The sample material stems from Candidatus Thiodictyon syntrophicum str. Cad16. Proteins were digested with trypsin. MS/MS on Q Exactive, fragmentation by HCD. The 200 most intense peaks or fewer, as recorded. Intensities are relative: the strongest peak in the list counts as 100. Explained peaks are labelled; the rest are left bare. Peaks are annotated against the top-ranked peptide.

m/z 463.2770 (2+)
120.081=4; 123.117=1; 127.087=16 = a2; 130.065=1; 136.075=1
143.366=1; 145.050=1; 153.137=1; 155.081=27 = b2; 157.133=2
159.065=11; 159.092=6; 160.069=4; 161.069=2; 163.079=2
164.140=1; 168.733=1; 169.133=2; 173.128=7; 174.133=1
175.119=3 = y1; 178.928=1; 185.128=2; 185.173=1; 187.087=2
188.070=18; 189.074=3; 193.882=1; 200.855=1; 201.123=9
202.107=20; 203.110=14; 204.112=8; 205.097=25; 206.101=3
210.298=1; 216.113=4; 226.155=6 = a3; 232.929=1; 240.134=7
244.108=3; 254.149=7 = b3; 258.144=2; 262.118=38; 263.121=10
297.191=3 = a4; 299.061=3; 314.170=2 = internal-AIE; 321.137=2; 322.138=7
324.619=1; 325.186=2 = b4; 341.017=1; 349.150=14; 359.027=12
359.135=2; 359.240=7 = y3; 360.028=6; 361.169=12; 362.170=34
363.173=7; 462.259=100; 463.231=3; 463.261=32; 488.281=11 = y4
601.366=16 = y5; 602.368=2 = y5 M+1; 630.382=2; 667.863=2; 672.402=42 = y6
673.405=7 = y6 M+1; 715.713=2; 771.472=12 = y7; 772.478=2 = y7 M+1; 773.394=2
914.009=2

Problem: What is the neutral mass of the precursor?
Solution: Applying (m/z − 1.00728) × 2 yields 924.539 Da.

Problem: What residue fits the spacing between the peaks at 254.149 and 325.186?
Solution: The interval measures 71.037 and matches alanine (A), residue mass 71.037.

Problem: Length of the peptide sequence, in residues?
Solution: 9 residues in total.

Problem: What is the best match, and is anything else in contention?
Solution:
1) GPVAIEAIR	0.99

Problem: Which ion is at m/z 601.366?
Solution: It is y5 at m/z 601.366: the last 5 residues (IEAIR), charge 1+.